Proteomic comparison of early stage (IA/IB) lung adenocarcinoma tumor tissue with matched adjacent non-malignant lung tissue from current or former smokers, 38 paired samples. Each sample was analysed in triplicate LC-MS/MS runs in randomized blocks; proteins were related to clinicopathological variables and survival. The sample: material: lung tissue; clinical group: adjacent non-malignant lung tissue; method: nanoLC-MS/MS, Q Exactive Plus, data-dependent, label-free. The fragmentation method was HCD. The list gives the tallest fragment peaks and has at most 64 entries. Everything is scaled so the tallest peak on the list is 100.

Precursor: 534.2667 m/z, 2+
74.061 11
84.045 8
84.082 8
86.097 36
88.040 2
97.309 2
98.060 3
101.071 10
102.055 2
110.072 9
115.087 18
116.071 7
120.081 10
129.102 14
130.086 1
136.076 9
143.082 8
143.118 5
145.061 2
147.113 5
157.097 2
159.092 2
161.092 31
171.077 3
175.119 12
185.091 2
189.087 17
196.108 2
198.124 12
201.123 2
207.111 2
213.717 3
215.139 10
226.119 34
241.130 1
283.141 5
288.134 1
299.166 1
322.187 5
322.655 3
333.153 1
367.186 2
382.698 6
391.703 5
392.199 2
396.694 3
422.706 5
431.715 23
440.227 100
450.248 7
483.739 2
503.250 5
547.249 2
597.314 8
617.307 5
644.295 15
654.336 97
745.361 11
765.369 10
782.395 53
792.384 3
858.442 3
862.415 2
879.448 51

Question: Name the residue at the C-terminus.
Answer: Residue: arginine (R).

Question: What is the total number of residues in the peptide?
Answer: Residues: 9.

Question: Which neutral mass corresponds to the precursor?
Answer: First m/z − 1.00728, then × 2: 1066.519 Da.

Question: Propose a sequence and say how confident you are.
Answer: TSPQGFQFR
P(correct): 0.99

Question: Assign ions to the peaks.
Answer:
175.119 y1
322.187 y2
450.248 y3
597.314 y4
654.336 y5
782.395 y6
391.703 y6²⁺
879.448 y7
440.227 y7²⁺
483.739 y8²⁺
189.087 b2
765.369 y6-NH3
862.415 y7-NH3
431.715 y7-NH3²⁺
171.077 b2-H2O
74.061 a1
161.092 a2
157.097 int SP-CO
185.091 int SP
198.124 int PQ-CO
226.119 int PQ
283.141 int PQG
333.153 int QGF
84.045 Q-NH3 immonium
101.071 Q immonium
120.081 F immonium

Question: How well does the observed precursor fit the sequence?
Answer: Theory gives m/z 534.2671; the error is then -0.7 ppm.

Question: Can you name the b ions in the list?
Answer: b2.

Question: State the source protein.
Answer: Basement membrane-specific heparan sulfate proteoglycan core protein (HSPG2, P98160), residues 179 to 187.

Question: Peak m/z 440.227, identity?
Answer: The peak at m/z 440.227 is the ion y7²⁺, which here means the last 7 residues (PQGFQFR), charge 2+.